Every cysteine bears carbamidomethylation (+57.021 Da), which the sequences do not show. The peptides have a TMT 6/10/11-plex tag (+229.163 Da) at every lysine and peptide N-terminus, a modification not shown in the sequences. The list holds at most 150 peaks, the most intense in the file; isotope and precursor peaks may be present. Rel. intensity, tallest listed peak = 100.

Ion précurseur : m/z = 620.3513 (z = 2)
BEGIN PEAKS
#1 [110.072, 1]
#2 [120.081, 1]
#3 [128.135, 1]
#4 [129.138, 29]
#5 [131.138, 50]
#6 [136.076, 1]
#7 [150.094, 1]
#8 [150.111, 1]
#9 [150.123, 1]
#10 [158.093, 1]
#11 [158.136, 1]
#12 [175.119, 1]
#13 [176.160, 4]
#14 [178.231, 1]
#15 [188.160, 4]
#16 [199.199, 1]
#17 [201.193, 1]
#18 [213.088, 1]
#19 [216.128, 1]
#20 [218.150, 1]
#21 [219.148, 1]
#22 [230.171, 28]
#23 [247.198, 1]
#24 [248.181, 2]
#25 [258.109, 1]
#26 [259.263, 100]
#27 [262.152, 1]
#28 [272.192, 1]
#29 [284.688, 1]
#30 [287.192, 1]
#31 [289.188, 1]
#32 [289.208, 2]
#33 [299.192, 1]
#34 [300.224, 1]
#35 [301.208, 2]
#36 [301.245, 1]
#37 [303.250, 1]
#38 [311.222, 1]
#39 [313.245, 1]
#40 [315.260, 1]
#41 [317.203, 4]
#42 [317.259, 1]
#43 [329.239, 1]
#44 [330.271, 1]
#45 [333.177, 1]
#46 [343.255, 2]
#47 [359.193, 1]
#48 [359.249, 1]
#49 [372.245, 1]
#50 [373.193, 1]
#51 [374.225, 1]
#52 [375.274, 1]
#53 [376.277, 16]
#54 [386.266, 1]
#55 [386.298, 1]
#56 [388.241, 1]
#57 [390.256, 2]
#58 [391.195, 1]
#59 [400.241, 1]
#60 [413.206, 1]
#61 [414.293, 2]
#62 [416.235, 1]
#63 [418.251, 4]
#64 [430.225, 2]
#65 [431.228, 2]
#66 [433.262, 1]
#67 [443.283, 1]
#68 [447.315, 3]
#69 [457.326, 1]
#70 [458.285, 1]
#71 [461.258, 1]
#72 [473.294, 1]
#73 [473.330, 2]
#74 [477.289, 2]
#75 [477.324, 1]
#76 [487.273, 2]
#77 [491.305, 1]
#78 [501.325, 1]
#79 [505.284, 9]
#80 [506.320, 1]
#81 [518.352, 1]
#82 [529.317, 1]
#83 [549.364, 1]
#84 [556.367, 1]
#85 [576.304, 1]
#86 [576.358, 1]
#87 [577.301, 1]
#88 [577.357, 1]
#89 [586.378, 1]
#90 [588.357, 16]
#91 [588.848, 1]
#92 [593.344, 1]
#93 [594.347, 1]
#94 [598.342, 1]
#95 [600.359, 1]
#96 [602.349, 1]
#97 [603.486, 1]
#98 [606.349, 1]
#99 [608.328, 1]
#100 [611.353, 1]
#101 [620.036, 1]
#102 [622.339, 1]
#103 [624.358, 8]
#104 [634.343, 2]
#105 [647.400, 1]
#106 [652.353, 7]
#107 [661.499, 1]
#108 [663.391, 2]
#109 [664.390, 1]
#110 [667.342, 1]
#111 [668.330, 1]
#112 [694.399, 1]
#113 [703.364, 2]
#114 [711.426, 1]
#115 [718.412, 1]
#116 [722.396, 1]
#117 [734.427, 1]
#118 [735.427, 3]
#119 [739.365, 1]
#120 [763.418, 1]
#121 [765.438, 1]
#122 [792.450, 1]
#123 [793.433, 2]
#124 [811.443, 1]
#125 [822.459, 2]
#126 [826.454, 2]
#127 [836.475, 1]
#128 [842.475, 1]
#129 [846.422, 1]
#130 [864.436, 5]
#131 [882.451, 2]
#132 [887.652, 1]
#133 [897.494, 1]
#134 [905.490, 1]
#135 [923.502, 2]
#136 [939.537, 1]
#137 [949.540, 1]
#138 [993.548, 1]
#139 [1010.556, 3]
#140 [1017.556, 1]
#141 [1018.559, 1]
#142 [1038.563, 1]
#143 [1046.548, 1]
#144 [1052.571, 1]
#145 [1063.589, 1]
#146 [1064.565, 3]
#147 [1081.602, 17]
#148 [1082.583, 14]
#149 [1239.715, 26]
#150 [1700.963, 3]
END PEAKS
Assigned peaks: 376.28 y1+; 491.31 y2+; 588.36 y3+; 735.43 y4+; 822.46 y5+; 923.50 y6+; 317.20 b1+; 418.25 b2+; 505.28 b3+; 652.35 b4+; 864.44 b6+; 359.25 y1-NH3+; 473.29 y2-H2O+; 905.49 y6-H2O+; 400.24 b2-H2O+; 487.27 b3-H2O+; 634.34 b4-H2O+; 846.42 b6-H2O+; 289.21 a1+; 390.26 a2+; 477.29 a3+; 624.36 a4+; 611.35 precursor-H2O++; 120.08 imm F; 230.17 tag ion; 128.14 reporter; 129.14 reporter; 131.14 reporter
Potential peptides:
1. STSFPDK (confidence 99%)
Modified residues: only the fixed ones
Molecular formula: C50[13C]8H92N10[15N]2O17
Backbone bonds with an ion: 6 of 6
Order not shown by the fragments: none

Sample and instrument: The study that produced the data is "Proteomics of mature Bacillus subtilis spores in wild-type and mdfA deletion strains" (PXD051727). Sample species: Bacillus subtilis PY79. Spores lysed in 8 M urea, reduced with TCEP, alkylated with chloroacetamide, digested with LysC and trypsin, C18 desalted, TMT10plex labelled, high-pH reversed-phase fractionated into 8 fractions; nano-UPLC C18 with Orbitrap Fusion Lumos HCD data-dependent acquisition. Experimental condition: strain: PY79; material: mature spores; extract: high pH reversed-phase peptide fraction; fraction: 4. The protein sample was treated with trypsin for digestion.